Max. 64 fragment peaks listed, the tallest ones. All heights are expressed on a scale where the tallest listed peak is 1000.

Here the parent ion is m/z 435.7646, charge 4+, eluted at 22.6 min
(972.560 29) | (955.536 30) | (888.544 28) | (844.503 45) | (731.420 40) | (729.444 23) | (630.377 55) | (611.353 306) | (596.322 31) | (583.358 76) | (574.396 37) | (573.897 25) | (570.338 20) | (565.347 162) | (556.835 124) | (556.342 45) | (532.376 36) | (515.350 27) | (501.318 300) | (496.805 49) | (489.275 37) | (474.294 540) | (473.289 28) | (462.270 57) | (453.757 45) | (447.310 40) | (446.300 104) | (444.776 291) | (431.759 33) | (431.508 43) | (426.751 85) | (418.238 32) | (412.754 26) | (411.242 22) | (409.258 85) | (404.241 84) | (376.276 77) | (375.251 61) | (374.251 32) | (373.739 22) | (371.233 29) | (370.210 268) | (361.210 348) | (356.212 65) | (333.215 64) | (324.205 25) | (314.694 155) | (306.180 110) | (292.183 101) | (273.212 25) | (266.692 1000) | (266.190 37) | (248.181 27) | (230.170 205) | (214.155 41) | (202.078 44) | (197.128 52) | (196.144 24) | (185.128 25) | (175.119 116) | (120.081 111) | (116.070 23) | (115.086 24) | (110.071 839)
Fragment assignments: y1+ +R 175.119, y2+ +K(tmt) 532.376, y2++ 266.692, y3++ +D 324.205, y4++ +V 373.739, y5++ +A 409.258, y6+ +A 888.544, y6++ 444.776, y7++ +L 501.318, y8++ +Q 565.347, b1+ +(tmt)-M 361.210, b2+ +I 474.294, b3+ +H 611.353, b3++ 306.180, b4++ +Q 370.210, b5++ +L 426.751, b6++ +A 462.270, y2-NH3+ 515.350, y3-NH3+ 630.377, y4-NH3+ 729.444, y8-H2O++ 556.342, y8-NH3++ 556.835, b5-NH3++ 418.238, b6-NH3++ 453.757, b7-NH3++ 489.275, b9-NH3++ 596.322, a1+ 333.215, a2+ 446.300, a3+ 583.358, parent-NH3++++ 431.508, int LA 185.128, int DK(tmt) 473.289, Imm-H 110.071, tag ion 230.170, parent-NH3++++ isotope 431.759
Potential peptides:
1. (tmt)-MIHQLAAVDK(tmt)R, 99%
Elemental formula: C71[13C]8H136N20[15N]2O19S
Matched intensity: 80%
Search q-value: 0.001
Precursor neutral mass: 1739.029 Da

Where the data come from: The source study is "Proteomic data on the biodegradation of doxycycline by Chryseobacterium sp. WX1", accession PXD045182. The sample originates from Chryseobacterium sp. P567. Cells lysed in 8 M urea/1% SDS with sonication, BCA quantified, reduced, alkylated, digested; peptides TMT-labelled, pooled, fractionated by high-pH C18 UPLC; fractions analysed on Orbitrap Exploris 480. Digestion protease: trypsin. The instrument in this experiment was Orbitrap Exploris 480; ions were fragmented by HCD.